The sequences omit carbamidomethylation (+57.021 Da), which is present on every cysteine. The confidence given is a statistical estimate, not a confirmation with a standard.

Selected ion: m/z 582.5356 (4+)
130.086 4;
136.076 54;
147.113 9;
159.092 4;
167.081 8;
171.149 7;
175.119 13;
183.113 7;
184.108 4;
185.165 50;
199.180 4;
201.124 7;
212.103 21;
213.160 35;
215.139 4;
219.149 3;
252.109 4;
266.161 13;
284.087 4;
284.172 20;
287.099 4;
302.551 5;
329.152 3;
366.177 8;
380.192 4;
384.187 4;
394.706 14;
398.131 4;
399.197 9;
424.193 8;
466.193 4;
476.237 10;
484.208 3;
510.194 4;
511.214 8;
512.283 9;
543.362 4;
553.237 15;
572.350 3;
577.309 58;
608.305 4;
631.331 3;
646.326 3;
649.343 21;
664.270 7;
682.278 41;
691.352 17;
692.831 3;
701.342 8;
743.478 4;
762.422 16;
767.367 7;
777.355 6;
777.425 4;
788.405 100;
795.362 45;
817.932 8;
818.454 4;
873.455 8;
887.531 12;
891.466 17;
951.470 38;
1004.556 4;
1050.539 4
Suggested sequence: ATHNEELIEGDNIEIHLDHK [0.99]
Error: -2.4 ppm; Protein: beta-galactosidase (KK1_029234, A0A151S2J1); Protein's organism: Cajanus cajan; Order not fixed by the main ion series: A1-N4, I8-N12
Assigned peaks: 130.086 -> y1-NH3 | 147.113 -> y1 | 266.161 -> y2-H2O | 284.172 -> y2 | 287.099 -> internal-GDN | 366.177 -> internal-HLD | 380.192 -> internal-EIH | 399.197 -> y3 | 424.193 -> b4 | 510.194 -> internal-HNEE | 512.283 -> y4 | 553.237 -> b5 | 608.305 -> y10-H2O^2 | 631.331 -> y5-H2O | 649.343 -> y5 | 664.270 -> b6-H2O | 682.278 -> b6 | 701.342 -> y12-H2O^2 | 762.422 -> y6 | 767.367 -> a7 | 777.355 -> b7-H2O | 795.362 -> b7 | 873.455 -> y7-H2O | 891.466 -> y7 | 1004.556 -> y8
Probable second peptide in the scan: LVYPNPAAYR (2+, m/z 582.31): 175.119 -> y1 | 213.160 -> b2 | 577.309 -> y5 | 691.352 -> y6 | 788.405 -> y7 | 951.470 -> y8 | 1050.539 -> y9

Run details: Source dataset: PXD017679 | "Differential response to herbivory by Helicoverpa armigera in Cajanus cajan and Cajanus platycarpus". Organism: Cajanus cajan. Peptides were produced with trypsin as the protease. Which instrument? Q Exactive HF.